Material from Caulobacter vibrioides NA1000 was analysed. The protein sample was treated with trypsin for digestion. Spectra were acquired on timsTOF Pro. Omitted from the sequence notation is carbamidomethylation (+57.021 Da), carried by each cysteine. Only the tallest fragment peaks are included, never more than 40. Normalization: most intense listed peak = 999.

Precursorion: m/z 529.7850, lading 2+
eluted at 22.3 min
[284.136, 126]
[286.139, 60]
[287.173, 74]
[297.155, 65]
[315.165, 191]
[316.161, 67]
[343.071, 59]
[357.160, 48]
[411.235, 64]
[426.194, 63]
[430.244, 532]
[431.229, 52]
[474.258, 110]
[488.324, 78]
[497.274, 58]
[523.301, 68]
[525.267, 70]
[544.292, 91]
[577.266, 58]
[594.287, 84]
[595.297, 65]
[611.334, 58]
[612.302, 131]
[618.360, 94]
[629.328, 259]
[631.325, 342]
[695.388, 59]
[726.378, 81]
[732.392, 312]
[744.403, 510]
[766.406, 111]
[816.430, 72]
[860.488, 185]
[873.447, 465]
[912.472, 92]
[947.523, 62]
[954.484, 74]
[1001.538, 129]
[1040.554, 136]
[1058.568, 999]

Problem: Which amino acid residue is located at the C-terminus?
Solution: Lysine, written K.

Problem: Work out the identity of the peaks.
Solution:
| m/z | ion |
|---|---|
| 287.173 | a3 |
| 297.155 | b3-H2O |
| 315.165 | b3 |
| 316.161 | y5++ |
| 430.244 | y3 |
| 497.274 | b5-H2O |
| 544.292 | y4 |
| 612.302 | b6-NH3 |
| 629.328 | b6 |
| 631.325 | y5 |
| 726.378 | b7 |
| 744.403 | y6 |
| 873.447 | y7 |
| 912.472 | b8 |
| 1001.538 | y8 |
| 1058.568 | prec |

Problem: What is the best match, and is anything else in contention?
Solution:
  GKELSNPWK: very strong

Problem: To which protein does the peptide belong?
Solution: Propionyl-CoA carboxylase beta chain (CCNA_02054, A0A0H3CB02), residues 495 to 503.